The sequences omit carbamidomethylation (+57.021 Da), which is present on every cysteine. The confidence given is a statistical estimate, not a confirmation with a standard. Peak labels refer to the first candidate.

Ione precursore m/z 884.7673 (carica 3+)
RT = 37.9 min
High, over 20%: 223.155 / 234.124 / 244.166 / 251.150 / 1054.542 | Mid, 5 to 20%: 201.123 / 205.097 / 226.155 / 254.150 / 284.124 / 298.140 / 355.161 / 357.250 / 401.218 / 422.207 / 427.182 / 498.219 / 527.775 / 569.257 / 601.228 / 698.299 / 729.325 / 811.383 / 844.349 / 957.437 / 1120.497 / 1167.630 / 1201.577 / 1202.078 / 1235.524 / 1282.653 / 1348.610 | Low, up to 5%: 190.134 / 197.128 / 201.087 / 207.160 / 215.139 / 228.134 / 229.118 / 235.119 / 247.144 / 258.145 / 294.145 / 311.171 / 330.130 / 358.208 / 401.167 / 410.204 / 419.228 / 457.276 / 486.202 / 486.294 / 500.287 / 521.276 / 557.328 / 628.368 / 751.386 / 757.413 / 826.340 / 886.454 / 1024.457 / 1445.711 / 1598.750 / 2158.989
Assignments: 244.166 is y2 +PK; 357.250 is y3 +I; 486.294 is y4 +E; 557.328 is y5 +A; 628.368 is y6 +A; 757.413 is y7 +E; 886.454 is y8 +E; 1054.542 is y10 +PA; 527.775 is y10++; 1167.630 is y11 +L; 1282.653 is y12 +D; 1445.711 is y13 +Y; 1201.577 is y22++; 251.150 is b2 +IH; 1598.750 is b14; 226.155 is y2-H2O; 223.155 is a2; 201.087 is internal EA; 201.123 is internal DL-CO; 229.118 is internal DL; 235.119 is internal HP; 284.124 is internal PGE; 298.140 is internal PAE; 330.130 is internal AEE; 355.161 is internal PGEA; 401.167 is internal AEEA; 427.182 is internal PAEE; 486.202 is internal PGEAM; 498.219 is internal PAEEA; 569.257 is internal PAEEAA; 601.228 is internal PGEAMD; 1202.078 is y22++ M+1
Top candidate: IHPGEAMDKDLYDLPAEEAAEIPK
Confidence in the match: firm, 99%
Competing matches: none close
Modifications: none
Calculated mass: 2651.2789 Da
Cleavages seen: 12 of 23
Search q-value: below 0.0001
Protein: Glutamine synthetase (glnA, B6EGQ9)
Position in protein: 387-410
Organism: Aliivibrio salmonicida
Neutral mass: 2651.280 Da

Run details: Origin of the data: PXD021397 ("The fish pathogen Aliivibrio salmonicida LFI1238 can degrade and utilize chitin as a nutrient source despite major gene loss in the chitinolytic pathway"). Source organism: Aliivibrio salmonicida LFI1238. The sample: strain: LFI1238; medium: minimal medium with 1% beta-chitin as sole carbon source; time: mid-exponential phase. Proteolytic enzyme: trypsin. Which instrument and fragmentation? Q Exactive and HCD.